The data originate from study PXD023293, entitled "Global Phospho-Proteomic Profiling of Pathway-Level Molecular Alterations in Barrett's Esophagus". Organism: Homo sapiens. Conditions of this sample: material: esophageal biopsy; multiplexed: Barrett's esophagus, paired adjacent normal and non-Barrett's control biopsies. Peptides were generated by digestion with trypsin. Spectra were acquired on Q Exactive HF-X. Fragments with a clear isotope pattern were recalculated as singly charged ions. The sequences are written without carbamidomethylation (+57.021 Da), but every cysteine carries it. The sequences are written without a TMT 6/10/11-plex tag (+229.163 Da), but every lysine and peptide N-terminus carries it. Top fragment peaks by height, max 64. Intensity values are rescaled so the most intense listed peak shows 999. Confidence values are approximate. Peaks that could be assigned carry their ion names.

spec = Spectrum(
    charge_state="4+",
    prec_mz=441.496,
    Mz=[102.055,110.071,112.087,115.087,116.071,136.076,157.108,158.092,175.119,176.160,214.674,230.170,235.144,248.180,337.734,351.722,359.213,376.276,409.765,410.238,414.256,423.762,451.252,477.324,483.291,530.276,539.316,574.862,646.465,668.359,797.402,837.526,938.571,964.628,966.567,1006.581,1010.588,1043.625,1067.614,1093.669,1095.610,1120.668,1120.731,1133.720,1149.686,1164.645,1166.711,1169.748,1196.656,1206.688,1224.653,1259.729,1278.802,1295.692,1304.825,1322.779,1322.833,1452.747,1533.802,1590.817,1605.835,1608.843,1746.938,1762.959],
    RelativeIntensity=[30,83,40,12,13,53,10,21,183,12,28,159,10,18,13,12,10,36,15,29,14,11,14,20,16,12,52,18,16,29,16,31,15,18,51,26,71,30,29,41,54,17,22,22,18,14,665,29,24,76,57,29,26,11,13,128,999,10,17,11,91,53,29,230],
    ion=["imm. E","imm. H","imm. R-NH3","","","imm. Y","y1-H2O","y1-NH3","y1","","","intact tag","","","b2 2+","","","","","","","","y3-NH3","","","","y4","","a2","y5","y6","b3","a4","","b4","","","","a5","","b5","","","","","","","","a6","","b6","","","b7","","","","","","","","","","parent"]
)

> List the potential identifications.
SKYEEEAHRR
Match probability: 99%

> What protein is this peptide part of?
Keratin, type II cytoskeletal 78 (KRT78, Q8N1N4), residues 199 to 208.

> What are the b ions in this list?
b2, b3, b4, b5, b6 and b7.

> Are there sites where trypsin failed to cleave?
2, on the C-terminal side of K2 and R9.